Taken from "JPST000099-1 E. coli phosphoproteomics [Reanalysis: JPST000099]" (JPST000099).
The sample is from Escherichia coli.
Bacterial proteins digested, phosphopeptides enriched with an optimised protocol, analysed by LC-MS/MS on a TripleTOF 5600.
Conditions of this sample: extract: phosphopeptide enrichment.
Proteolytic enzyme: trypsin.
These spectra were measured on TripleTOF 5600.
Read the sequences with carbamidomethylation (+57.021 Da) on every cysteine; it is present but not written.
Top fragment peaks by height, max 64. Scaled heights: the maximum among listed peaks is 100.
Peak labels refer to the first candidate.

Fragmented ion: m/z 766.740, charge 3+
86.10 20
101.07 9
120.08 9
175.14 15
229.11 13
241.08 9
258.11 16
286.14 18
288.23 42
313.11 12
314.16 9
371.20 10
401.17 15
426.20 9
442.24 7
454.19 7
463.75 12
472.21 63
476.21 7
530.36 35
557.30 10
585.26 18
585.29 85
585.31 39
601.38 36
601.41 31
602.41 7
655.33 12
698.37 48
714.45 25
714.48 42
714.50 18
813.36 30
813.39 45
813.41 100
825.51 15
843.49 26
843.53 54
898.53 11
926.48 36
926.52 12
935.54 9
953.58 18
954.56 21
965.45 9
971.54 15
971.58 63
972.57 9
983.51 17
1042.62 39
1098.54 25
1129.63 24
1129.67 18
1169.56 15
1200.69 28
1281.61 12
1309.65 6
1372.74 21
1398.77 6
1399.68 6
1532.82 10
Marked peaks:
175.14 → y1
288.23 → y2
530.36 → y4
601.38 → y5
714.48 → y6
843.53 → y7
971.58 → y8
1042.62 → y9
1129.63 → y10
1200.69 → y11
1372.74 → y13
472.21 → b4
585.29 → b5
698.37 → b6
813.41 → b7
926.48 → b8
983.51 → b9
1098.54 → b10
1169.56 → b11
825.51 → y7-H2O
953.58 → y8-H2O
954.56 → y8-NH3
454.19 → b4-H2O
1309.65 → b13-H2O
258.11 → int EQ
286.14 → int DIG
371.20 → int EQI
86.10 → immonium L/I
Suggested sequence: (+28.03)-ADEQILDIGDASAQELAEILK(+28.03) [good]
Intensity explained: 65%
Protein: Phosphoglycerate kinase (pgk, Q8XD03)
Residues: 279-299
Taxon: Escherichia coli
Measured neutral mass: 2297.198 Da
Order taken from the database: A1-Q4, E18-I19